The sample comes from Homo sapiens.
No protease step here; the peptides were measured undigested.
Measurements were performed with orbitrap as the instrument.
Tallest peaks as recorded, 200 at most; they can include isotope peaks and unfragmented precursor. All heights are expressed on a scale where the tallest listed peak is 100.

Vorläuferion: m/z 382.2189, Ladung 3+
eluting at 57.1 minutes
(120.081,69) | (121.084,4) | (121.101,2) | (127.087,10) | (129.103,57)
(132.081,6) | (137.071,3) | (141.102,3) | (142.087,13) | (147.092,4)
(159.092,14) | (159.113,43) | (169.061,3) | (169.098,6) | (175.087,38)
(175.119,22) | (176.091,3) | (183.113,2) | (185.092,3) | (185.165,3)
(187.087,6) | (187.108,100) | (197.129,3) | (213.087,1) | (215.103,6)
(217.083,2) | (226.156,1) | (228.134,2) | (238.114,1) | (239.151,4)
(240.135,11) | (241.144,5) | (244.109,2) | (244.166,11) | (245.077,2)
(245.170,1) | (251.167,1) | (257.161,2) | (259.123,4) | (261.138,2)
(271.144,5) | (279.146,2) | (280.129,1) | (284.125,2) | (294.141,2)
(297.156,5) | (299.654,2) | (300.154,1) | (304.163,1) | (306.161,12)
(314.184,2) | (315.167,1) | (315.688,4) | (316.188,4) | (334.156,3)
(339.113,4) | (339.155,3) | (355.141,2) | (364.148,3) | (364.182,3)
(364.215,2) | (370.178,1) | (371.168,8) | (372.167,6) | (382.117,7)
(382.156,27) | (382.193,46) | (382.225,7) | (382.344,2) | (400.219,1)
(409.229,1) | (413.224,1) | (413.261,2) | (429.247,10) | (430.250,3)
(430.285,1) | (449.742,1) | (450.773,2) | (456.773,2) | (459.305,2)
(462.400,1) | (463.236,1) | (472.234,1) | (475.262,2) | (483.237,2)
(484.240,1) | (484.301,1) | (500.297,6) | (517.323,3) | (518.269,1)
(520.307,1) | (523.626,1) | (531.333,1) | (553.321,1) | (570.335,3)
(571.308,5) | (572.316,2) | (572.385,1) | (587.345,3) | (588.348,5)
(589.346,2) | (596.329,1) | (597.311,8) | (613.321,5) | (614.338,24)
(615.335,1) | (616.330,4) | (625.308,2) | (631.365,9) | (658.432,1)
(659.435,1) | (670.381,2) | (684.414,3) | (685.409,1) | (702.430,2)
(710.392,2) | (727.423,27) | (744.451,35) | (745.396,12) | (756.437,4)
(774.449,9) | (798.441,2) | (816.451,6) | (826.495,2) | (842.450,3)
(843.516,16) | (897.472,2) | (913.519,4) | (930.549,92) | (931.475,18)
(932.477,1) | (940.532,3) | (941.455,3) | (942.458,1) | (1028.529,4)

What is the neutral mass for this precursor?
Multiplying (m/z − 1.00728) by 3 gives a neutral mass of 1143.635 Da.

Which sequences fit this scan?
DVSVLNSVRR - almost certain

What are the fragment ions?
[(175.119, "y1"), (187.108, "a2"), (215.103, "b2"), (228.134, "int(LN)"), (284.125, "b3-H2O"), (297.156, "int(LNS-H2O)"), (315.167, "int(LNS)"), (316.188, "y5(2+)"), (364.215, "y6-NH3(2+)"), (413.261, "y3-NH3"), (430.285, "y3"), (456.773, "y8-H2O(2+)"), (500.297, "y4-NH3"), (517.323, "y4"), (614.338, "y5-NH3"), (615.335, "y5-NH3 M+1"), (631.365, "y5"), (727.423, "y6-NH3"), (744.451, "y6"), (826.495, "y7-NH3"), (843.516, "y7"), (913.519, "y8-NH3"), (930.549, "y8")]

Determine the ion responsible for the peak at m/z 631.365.
The m/z 631.365 peak is y5, meaning the last 5 residues (NSVRR), charge 1+.

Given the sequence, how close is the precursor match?
m/z (calc) = 382.2193; error = -1.0 ppm.

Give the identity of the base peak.
It is a2 at m/z 187.108: the first 2 residues (DV), charge 1+, minus CO.

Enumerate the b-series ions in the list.
b2.